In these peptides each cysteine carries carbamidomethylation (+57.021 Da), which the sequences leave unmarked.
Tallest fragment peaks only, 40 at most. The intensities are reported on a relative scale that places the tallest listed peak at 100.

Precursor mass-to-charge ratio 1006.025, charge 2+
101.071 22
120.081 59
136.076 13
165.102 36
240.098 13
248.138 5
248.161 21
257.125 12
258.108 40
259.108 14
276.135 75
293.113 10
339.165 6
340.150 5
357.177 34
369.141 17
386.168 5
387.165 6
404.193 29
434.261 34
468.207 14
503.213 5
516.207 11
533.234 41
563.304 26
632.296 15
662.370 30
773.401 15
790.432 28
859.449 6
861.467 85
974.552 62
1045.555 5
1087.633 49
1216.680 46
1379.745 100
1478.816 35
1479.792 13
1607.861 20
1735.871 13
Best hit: FQQEVYELLAQVESVTK
Estimated confidence: 0.99
Molecular formula: C91H143N21O30
Calculated mass: 2010.0310 Da
Intensity explained: 90%
Bond coverage: 13 of 16
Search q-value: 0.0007
Organism: Periplaneta americana
Measured neutral mass: 2010.035 Da
Order taken from the database: F1-Q2, S14-V15, T16-K17
Fragment matches:
101.071 22 imm Q
120.081 59 imm F
136.076 13 imm Y
165.102 36 ?
240.098 13 int(QE-H2O)
248.138 5 a2
248.161 21 y2
257.125 12 int(QQ)
258.108 40 int(QE)
259.108 14 b2-NH3
276.135 75 b2
293.113 10 int(YE)
339.165 6 int(QEV-H2O)
340.150 5 ?
357.177 34 int(QEV)
369.141 17 ?
386.168 5 int(QQE)
387.165 6 b3-NH3
404.193 29 b3
434.261 34 y4
468.207 14 ?
503.213 5 ?
516.207 11 b4-NH3
533.234 41 b4
563.304 26 y5
632.296 15 b5
662.370 30 y6
773.401 15 y7-NH3
790.432 28 y7
859.449 6 y15-H2O²⁺
861.467 85 y8
974.552 62 y9
1045.555 5 ?
1087.633 49 y10
1216.680 46 y11
1379.745 100 y12
1478.816 35 y13
1479.792 13 ?
1607.861 20 y14
1735.871 13 ?

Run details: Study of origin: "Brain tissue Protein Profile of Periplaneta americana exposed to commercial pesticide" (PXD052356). Taxonomy: Periplaneta americana. Proteome of brain tissue from American cockroaches killed by exposure to a commercial pesticide (Laxman Rekha) was profiled to identify proteins expressed under pesticide stress. A single pooled brain lysate from treated insects was analysed. Experimental condition: material: brain tissue; treatment: commercial pesticide (Laxman Rekha). Enzyme: trypsin. MS2 spectra: HCD, acquired on Q Exactive.